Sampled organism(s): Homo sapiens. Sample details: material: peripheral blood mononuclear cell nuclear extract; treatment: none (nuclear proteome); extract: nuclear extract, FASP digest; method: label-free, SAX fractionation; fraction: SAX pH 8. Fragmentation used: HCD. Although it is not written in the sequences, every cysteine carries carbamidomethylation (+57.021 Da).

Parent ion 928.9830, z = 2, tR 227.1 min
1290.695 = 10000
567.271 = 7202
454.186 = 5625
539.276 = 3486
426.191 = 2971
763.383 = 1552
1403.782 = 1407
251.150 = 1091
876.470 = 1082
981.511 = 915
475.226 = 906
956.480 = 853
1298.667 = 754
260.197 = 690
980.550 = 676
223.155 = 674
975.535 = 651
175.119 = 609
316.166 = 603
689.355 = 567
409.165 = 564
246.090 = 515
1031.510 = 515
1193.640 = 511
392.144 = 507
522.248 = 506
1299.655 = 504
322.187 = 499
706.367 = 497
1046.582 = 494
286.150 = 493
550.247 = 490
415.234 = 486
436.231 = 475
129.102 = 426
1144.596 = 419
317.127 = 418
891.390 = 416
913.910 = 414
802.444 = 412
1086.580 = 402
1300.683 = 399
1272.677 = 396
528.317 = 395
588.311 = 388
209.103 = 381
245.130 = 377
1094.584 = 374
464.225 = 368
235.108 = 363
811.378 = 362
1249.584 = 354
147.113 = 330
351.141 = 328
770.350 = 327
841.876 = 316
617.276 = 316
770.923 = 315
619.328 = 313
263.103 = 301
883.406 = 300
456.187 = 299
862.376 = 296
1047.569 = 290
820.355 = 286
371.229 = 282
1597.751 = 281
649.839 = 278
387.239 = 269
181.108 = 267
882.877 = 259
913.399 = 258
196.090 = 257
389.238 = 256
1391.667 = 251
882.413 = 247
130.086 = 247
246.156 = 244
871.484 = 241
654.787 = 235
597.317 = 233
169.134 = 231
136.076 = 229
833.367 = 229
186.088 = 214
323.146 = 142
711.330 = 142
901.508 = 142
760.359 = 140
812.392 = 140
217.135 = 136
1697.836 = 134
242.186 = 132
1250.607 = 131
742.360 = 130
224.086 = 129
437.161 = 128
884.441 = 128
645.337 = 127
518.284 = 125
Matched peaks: y1 = 147.113; y2 = 260.197; y3 = 389.238; y4 = 518.284; y5 = 619.328; y6 = 706.367; y7 = 763.383; y8 = 876.470; y9 = 975.535; y10 = 1046.582; y11 = 1193.640; y11++ = 597.317; y12 = 1290.695; y13 = 1403.782; y14++ = 770.923; b2 = 246.090; b3 = 317.127; b4 = 454.186; b5 = 567.271; b7 = 811.378; b9 = 981.511; b10 = 1094.584; b15 = 1597.751; y1-H2O = 129.102; y1-NH3 = 130.086; y2-H2O = 242.186; y3-H2O = 371.229; y11-H2O++ = 588.311; y12-H2O = 1272.677; b4-NH3 = 437.161; b5-NH3 = 550.247; b10-NH3++ = 539.276; a4 = 426.191; internal AH-CO = 181.108; internal NA = 186.088; internal AH = 209.103; internal PF-CO = 217.135; internal HL-CO = 223.155; internal PF = 245.130; internal HL = 251.150; internal PFA = 316.166; internal AHL = 322.187; internal NAH = 323.146; internal PFAV = 415.234; internal NAHL = 436.231; internal PFAVI = 528.317
Hits:
#1 MNAHLPFAVIGSTEELK (prob. 0.99)
Modified residues: none | Molecular formula: C83H133N21O25S | Calculated monoisotopic mass: 1855.9502 Da | Neutral mass: 1855.951 Da | Order not fixed by the main ion series: M1-N2